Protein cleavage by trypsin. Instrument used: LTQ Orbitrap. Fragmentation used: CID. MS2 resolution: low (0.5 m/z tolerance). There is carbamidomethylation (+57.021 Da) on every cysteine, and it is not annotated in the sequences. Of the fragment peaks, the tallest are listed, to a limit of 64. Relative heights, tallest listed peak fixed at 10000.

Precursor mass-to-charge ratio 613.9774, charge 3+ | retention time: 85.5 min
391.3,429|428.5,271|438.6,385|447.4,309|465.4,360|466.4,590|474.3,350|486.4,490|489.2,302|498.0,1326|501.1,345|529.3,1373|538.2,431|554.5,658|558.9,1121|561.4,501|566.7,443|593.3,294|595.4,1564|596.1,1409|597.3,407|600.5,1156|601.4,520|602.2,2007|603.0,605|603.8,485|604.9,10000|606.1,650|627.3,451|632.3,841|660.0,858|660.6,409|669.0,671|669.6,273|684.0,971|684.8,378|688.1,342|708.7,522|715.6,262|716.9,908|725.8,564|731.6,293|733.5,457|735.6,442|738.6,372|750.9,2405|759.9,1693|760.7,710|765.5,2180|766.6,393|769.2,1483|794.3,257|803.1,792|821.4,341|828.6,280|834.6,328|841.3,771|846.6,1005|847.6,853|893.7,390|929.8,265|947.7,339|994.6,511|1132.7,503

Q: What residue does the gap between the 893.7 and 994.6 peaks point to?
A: Subtraction gives 100.9, which matches the residue mass of threonine (T) (101.0).

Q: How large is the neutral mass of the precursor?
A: First m/z − 1.00728, then × 3: 1838.910 Da.

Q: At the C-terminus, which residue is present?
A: The residue is lysine (K).

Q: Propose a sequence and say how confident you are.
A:
  DGMSLQTLTQGLETFAK - 99%

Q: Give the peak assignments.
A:
- 391.3: b4
- 447.4: y8^2+
- 466.4: y4
- 498.0: y9^2+
- 529.3: b10-H2O^2+
- 554.5: y10^2+
- 595.4: y5
- 604.9: y11^2+
- 632.3: b6
- 660.0: y12-H2O^2+
- 669.0: y12^2+
- 733.5: b7
- 759.9: y14-H2O^2+
- 765.5: y7
- 766.6: y7 isotope
- 769.2: y14^2+
- 834.6: y15^2+
- 846.6: b8
- 893.7: y8
- 994.6: y9
- 1132.7: b11

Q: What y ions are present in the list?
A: y4, y5, y7, y8, y9, y10, y11, y12, y14 and y15.